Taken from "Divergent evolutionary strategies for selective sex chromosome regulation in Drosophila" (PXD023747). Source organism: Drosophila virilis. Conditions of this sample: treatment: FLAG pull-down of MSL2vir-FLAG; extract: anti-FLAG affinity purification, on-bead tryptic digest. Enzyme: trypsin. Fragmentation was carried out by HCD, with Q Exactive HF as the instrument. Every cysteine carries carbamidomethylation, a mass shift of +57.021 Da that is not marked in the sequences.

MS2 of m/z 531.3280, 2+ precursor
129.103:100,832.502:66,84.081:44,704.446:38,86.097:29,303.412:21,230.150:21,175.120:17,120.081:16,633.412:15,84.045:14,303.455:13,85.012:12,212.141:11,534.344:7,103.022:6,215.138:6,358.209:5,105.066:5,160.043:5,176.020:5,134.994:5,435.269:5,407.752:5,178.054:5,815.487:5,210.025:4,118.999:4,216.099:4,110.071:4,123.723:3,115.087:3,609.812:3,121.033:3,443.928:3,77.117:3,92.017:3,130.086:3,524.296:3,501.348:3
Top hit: TKQAVVFLR
Reliability: confident, 99%
PTMs: none
Formula: C49H84N14O12
Calculated monoisotopic mass: 1060.6393 Da
Explained intensity: 55%
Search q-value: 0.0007
Organism: Drosophila virilis
Annotation: 175.120 is y1, 435.269 is y3, 534.344 is y4, 633.412 is y5, 704.446 is y6, 832.502 is y7, 230.150 is b2, 358.209 is b3, 815.487 is y7-NH3, 212.141 is b2-H2O, 84.045 is imm(Q-NH3), 84.081 is imm(K-NH3), 86.097 is imm(L/I), 120.081 is imm(F)